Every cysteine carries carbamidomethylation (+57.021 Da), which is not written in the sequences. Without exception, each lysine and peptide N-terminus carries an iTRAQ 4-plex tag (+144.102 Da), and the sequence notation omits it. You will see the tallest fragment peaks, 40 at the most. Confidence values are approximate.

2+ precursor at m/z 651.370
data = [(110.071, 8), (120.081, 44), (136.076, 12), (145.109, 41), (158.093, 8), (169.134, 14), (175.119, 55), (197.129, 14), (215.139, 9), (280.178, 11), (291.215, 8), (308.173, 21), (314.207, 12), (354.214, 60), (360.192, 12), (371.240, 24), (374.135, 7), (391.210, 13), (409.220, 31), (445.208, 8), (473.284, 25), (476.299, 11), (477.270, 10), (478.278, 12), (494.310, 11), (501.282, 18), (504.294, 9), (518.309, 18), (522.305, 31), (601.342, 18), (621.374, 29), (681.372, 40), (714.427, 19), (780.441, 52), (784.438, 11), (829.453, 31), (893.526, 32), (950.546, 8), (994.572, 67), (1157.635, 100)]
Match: YTIVYFPVR (0.99)
Modified residues: only the fixed ones
Elemental formula: C62[13C]3H96N13[15N]O14
Matched intensity: 72%
Bonds covered: 7 of 8
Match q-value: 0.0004
Protein: Glutathione S-transferase P 1 (Gstp1, P19157)
Protein positions: 4-12
Taxon: Mus musculus
Cleavage: one end was not made by the enzyme
Residues whose order the peaks leave open: P7-V8
Assignments: 175.12 [y1]; 371.24 [y3]; 518.31 [y4]; 681.37 [y5]; 780.44 [y6]; 893.53 [y7]; 994.57 [y8]; 308.17 [b1]; 409.22 [b2]; 522.31 [b3]; 621.37 [b4]; 784.44 [b5]; 158.09 [y1-NH3]; 354.21 [y3-NH3]; 501.28 [y4-NH3]; 391.21 [b2-H2O]; 504.29 [b3-H2O]; 280.18 [a1]; 494.31 [a3]; 169.13 [int. PV-CO]; 197.13 [int. PV]; 215.14 [int. TI]; 314.21 [int. TIV]; 477.27 [int. TIVY]; 120.08 [imm. F]; 136.08 [imm. Y]; 145.11 [intact tag]

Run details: The sample originates from Mus musculus. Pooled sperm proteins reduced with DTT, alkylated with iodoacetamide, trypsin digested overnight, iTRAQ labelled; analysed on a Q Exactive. Sample conditions: material: sperm; itraq mix: Cmtm4 knockout and wild type. Proteins were subjected to digestion with trypsin. The instrument used was Q Exactive.